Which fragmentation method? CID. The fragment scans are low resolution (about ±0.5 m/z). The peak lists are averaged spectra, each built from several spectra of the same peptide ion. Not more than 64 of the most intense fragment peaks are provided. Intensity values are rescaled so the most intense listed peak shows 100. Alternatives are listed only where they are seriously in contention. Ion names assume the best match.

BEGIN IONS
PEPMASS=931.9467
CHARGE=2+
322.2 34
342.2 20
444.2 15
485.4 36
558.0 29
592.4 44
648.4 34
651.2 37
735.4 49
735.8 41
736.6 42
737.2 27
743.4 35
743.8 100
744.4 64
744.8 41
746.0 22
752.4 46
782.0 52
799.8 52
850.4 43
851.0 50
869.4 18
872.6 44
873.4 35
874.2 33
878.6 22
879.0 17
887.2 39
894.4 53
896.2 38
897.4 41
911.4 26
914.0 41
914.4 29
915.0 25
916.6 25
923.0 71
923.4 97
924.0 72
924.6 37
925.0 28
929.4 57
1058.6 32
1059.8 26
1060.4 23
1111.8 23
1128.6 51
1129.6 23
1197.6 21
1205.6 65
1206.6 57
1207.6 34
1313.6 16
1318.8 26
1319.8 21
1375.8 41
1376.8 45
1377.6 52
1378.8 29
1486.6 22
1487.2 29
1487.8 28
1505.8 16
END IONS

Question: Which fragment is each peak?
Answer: 322.2 -> y2+ | 342.2 -> b3-H2O+ | 485.4 -> y3+ | 648.4 -> y4+ | 735.4 -> y5+ | 752.4 -> y12++ | 850.4 -> y14++ | 872.6 -> y6+ | 911.4 -> y7-H2O+ | 916.6 -> b8-H2O+ | 923.4 -> parent-H2O++ | 929.4 -> y7+ | 1058.6 -> y8+ | 1128.6 -> b10+ | 1129.6 -> b10+ isotope | 1197.6 -> b11-H2O+ | 1205.6 -> y9+ | 1206.6 -> y9+ isotope | 1318.8 -> y10+ | 1319.8 -> y10+ isotope | 1375.8 -> y11+ | 1376.8 -> y11+ isotope | 1486.6 -> y12-NH3+

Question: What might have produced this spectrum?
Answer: YPVQGLFEGHSYYFR (0.99)

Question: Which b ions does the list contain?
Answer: b10.

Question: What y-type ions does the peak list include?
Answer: y2, y3, y4, y5, y6, y7, y8, y9, y10, y11, y12 and y14.